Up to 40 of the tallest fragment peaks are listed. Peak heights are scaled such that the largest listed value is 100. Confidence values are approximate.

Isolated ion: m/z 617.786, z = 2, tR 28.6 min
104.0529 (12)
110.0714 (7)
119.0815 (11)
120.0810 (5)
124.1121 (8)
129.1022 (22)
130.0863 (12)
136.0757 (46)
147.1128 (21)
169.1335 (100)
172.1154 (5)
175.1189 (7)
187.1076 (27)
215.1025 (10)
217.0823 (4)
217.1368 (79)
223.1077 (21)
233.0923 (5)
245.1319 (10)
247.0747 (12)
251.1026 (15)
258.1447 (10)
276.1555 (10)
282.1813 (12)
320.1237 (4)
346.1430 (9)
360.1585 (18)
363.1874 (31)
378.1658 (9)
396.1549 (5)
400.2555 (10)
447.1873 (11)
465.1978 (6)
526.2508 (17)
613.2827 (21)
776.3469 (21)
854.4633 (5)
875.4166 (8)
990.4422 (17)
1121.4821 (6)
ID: IMDVYSYSEK (99%)
Theoretical neutral mass: 1233.5587 Da; Matched intensity: 72%; Source protein: Peroxisomal multifunctional enzyme type 2 (HSD17B4, P51659); Residues whose order the peaks leave open: none
Labelled peaks: 104.0529 -> Imm-M | 129.1022 -> y1-H2O | 130.0863 -> y1-NH3 | 136.0757 -> Imm-Y | 147.1128 -> y1 | 187.1076 -> int(DV-CO) | 215.1025 -> int(DV) | 217.0823 -> int(SE) | 217.1368 -> a2 | 223.1077 -> int(YS-CO) | 233.0923 -> int(YS-H2O) | 245.1319 -> b2 | 247.0747 -> int(MD) | 251.1026 -> int(YS) | 258.1447 -> y2-H2O | 276.1555 -> y2 | 346.1430 -> int(MDV) | 360.1585 -> b3 | 363.1874 -> y3 | 378.1658 -> int(DVY) | 465.1978 -> int(DVYS) | 526.2508 -> y4 | 613.2827 -> y5 | 776.3469 -> y6 | 875.4166 -> y7 | 990.4422 -> y8 | 1121.4821 -> y9

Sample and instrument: Taxonomy: Homo sapiens. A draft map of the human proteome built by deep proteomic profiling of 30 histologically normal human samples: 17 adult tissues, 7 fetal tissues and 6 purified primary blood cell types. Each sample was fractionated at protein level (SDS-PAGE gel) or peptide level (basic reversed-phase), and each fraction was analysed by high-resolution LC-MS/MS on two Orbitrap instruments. Recorded for this sample: clinical group: histologically normal; time: adult; material: monocytes; extract: basic reversed-phase peptide fractionation; method: basic reversed-phase fractionation, LTQ Orbitrap Velos; fraction: 09. Frag. method: HCD.